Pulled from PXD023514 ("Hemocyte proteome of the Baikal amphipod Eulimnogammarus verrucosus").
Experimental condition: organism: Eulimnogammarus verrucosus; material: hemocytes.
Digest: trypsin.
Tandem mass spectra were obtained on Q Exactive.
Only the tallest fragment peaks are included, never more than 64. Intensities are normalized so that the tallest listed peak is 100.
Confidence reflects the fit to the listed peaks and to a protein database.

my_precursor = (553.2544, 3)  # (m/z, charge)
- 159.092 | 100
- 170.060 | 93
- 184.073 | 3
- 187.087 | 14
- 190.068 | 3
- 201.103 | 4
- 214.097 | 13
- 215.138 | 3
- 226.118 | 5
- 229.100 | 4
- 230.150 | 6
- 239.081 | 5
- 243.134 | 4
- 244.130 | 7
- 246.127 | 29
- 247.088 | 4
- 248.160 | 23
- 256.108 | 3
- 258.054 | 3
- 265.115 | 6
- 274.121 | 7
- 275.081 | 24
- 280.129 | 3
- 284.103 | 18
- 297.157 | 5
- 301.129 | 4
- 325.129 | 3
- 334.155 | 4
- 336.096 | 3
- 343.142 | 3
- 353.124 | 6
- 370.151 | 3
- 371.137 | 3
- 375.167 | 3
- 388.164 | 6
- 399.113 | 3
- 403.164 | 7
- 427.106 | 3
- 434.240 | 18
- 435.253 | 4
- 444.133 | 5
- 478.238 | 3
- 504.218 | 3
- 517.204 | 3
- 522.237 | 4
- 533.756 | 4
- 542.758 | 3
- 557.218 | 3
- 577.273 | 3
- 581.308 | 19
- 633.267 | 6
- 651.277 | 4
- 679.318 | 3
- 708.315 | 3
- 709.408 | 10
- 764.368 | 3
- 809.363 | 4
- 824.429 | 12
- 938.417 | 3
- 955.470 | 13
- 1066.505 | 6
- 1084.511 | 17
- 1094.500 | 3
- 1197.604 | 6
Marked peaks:
imm W	159.09
internal IE-CO	215.14
y2-H2O	230.15
internal IE	243.13
internal DK	244.13
internal C[Carbamidomethyl]I-CO	246.13
internal NC[Carbamidomethyl]-CO	247.09
y2	248.16
internal C[Carbamidomethyl]I	274.12
internal NC[Carbamidomethyl]	275.08
b2-NH3	284.10
b2	301.13
internal FW	334.16
internal MDK	375.17
internal NC[Carbamidomethyl]I	388.16
internal C[Carbamidomethyl]IE	403.16
y3	434.24
b3-NH3	444.13
y7(2+)	478.24
internal NC[Carbamidomethyl]IE	517.20
internal MDKF	522.24
y8-H2O(2+)	533.76
y8(2+)	542.76
b4-NH3	557.22
internal DKFW	577.27
y4	581.31
y10(2+)	679.32
y5	709.41
y6	824.43
y7	955.47
y8-H2O	1066.51
y8	1084.51
y9	1197.60
Hits:
1. WNC[Carbamidomethyl]IEMDKFWTK (confidence 0.99)
PTMs: carbamidomethylation on C3
Calculated mass: 1656.7429 Da
Matched intensity: 63%
Bonds covered: 9 of 11
Neutral mass: 1656.741 Da
Residues whose order the peaks leave open: W1-N2, T11-K12